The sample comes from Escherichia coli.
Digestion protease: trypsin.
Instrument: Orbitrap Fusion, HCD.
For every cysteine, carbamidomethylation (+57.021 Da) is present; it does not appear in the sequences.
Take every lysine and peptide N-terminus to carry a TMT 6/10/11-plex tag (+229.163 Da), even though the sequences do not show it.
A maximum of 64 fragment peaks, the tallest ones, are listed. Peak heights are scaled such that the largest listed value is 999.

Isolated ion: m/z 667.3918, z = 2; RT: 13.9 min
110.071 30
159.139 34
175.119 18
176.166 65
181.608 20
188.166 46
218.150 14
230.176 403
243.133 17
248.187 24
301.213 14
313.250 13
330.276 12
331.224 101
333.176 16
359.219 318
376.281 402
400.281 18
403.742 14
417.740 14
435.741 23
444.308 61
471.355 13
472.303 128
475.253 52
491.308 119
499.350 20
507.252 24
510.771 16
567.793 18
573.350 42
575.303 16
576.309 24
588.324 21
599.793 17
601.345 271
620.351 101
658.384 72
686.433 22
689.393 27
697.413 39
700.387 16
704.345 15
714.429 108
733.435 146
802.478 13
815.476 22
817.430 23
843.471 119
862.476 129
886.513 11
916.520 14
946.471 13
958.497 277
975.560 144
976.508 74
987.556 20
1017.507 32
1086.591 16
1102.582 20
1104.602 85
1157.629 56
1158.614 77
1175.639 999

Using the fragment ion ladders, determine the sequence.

Taking the precursor at m/z 667.3918 with its charge of 2+, we get a neutral mass of 1332.769 Da.

y ladder from the C-terminus, baseline water + proton = 19.018:
y1 376.281: +357.263 = K(+229.16)
y2 491.308: +115.027 = D
y3 620.351: +129.043 = E
y4 733.435: +113.084 = L/I
y5 862.476: +129.041 = E
y6 975.560: +113.084 = L/I
From the end of the y ladder to the whole peptide (MH+): 358.22 = E with the terminal +229.16

b ions, from the N-terminus, starting at a proton (1.007):
b1 359.219: +358.212 = E with the terminal +229.16
b2 472.303: +113.084 = L/I
b3 601.345: +129.042 = E
b4 714.429: +113.084 = L/I
b5 843.471: +129.042 = E
b6 958.497: +115.026 = D
Step from the last b ion to MH+ less water: 357.27 = K(+229.16)

Peptide matched to the spectrum: EIELEDK, computed mass 1332.754 Da. Caveat: nothing in these steps tells L from I.

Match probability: 99%
Peaks accounted for: 376.281 -> y1 | 359.219 -> b1 | 958.497 -> b6 | 601.345 -> b3 | 733.435 -> y4 | 975.560 -> y6 | 862.476 -> y5 | 472.303 -> b2 | 843.471 -> b5 | 491.308 -> y2 | 714.429 -> b4 | 331.224 -> a1 | 620.351 -> y3 | 658.384 -> prec-H2O²⁺ | 444.308 -> a2 | 573.350 -> a3 | 815.476 -> a5 | 686.433 -> a4 | 243.133 -> int IE